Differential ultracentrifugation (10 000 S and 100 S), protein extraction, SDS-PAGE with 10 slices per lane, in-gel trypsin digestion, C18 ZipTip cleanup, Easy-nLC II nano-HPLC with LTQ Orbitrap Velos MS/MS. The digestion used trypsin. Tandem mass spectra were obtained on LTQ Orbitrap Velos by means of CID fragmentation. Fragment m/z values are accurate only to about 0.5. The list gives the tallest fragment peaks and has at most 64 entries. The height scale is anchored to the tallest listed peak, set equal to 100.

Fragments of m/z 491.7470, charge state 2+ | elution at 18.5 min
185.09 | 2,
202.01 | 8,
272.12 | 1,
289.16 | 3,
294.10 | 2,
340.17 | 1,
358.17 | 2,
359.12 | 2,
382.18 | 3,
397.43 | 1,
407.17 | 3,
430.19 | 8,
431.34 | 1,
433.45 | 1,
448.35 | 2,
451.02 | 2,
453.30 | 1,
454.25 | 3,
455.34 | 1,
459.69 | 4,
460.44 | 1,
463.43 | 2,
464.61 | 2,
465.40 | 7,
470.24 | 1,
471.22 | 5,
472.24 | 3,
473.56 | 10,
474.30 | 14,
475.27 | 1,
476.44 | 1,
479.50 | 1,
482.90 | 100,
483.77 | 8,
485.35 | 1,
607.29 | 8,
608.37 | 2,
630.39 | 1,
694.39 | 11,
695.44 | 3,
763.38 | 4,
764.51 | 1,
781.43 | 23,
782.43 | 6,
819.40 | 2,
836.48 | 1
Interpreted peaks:
  202.01 b2
  289.16 b3
  294.10 y2
  382.18 y7-H2O^2
  407.17 y3
  471.22 b5-H2O
  482.90 parent-H2O^2
  607.29 y5
  608.37 y5 isotope
  694.39 y6
  695.44 y6 isotope
  763.38 y7-H2O
  764.51 y7-H2O isotope
  781.43 y7
  782.43 y7 isotope
  819.40 b8-NH3
Top hit: SNSSLSLM(+15.99)K
Match confidence: 0.99
PTMs: oxidation on M8; Chemical formula: C39H71N11O16S; Matched intensity: 68%; Cleavages seen: 5 of 8